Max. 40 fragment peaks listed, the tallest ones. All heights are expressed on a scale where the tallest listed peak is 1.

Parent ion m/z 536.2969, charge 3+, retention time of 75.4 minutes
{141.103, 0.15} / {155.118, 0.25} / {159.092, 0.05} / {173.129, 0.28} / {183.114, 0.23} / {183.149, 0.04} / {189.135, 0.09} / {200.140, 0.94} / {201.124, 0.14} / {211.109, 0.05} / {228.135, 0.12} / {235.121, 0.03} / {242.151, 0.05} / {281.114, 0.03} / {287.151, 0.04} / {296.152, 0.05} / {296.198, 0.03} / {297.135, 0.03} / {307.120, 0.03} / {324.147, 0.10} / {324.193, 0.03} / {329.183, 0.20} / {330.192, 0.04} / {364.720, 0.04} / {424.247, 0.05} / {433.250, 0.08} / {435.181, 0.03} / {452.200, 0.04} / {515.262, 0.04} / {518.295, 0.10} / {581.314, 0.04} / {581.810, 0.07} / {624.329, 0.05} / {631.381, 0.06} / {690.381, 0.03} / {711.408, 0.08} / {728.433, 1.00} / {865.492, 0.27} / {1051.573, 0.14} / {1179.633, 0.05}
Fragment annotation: [(189.135, "y1 +R(me)"), (518.295, "y4 +SLE"), (631.381, "y5 +L"), (728.433, "y6 +P"), (364.720, "y6++"), (865.492, "y7 +H"), (433.250, "y7++"), (1051.573, "y8 +W"), (1179.633, "y9 +Q"), (690.381, "y11++ +SI"), (228.135, "b2 +NI"), (711.408, "y6-NH3"), (424.247, "y7-H2O++"), (581.314, "y9-H2O++"), (581.810, "y9-NH3++"), (211.109, "b2-NH3"), (200.140, "a2"), (173.129, "internal-IS-CO"), (183.114, "internal-IS-H2O"), (201.124, "internal-IS"), (235.121, "internal-HP"), (242.151, "internal-IQ"), (296.152, "internal-WH-CO"), (324.147, "internal-WH"), (329.183, "internal-SIQ"), (515.262, "internal-SIQW"), (159.092, "Imm-W")]
Suggested sequence: NISIQWHPLSLER(me)
Estimated probability: 0.80
Other possibilities: NISIQWHPLSLE(me)R - 0.05
These differ only in where the modification sits.
Source protein: Nitrite oxidoreductase subunit C (nrxC, Q1PZD4)

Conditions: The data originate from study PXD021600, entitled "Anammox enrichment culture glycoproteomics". The study's record names Candidatus Kuenenia stuttgartensis and Candidatus Brocadia sapporoensis. The sample: material: enrichment culture biomass. The proteins were cleaved with trypsin. Peptides were fragmented with HCD and the spectra were recorded on Q Exactive.